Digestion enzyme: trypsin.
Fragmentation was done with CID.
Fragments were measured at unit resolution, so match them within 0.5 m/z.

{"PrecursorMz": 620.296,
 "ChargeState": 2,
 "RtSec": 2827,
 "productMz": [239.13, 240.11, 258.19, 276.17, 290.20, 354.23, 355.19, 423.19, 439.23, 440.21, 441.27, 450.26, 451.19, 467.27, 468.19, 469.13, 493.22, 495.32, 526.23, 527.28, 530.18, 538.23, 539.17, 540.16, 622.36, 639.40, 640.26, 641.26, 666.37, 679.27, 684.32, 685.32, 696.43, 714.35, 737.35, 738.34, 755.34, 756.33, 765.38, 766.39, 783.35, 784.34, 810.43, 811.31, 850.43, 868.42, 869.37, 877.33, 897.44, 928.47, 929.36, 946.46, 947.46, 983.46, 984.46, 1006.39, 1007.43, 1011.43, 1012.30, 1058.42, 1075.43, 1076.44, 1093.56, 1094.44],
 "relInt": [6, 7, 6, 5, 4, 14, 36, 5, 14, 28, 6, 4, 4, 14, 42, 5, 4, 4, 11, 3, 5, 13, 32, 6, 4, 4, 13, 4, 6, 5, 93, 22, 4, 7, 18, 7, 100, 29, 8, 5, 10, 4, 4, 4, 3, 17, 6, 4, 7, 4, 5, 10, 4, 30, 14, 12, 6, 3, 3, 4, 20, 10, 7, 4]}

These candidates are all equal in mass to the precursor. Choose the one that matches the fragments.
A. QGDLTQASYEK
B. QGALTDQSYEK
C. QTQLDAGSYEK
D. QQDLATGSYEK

D
Count the b and y ions that match: 6 for A, 7 for B, 6 for C and 9 for D.

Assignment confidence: 99%
Matched peaks:
m/z 755.34: y7
m/z 684.32: y6
m/z 468.19: b4-NH3
m/z 355.19: b3-NH3
m/z 539.17: b5-NH3
m/z 983.46: y9
m/z 756.33: y7 isotope
m/z 685.32: y6 isotope
m/z 1075.43: b10-H2O
m/z 737.35: y7-H2O
m/z 868.42: y8
m/z 984.46: y9 isotope
m/z 354.23: b3-H2O
m/z 439.23: y3
m/z 467.27: b4-H2O
m/z 640.26: b6-NH3
m/z 538.23: b5-H2O
m/z 526.23: y4
m/z 783.35: b8-H2O
m/z 946.46: b9-H2O
m/z 240.11: b2-NH3
m/z 714.35: b7
m/z 540.16: b5-NH3 isotope
m/z 258.19: y2-H2O
m/z 869.37: y8 isotope
m/z 666.37: y6-H2O
m/z 239.13: b2-H2O
m/z 469.13: b4-NH3 isotope
m/z 276.17: y2
m/z 641.26: b6-NH3 isotope
m/z 639.40: b6-H2O
m/z 850.43: y8-H2O
m/z 527.28: y4 isotope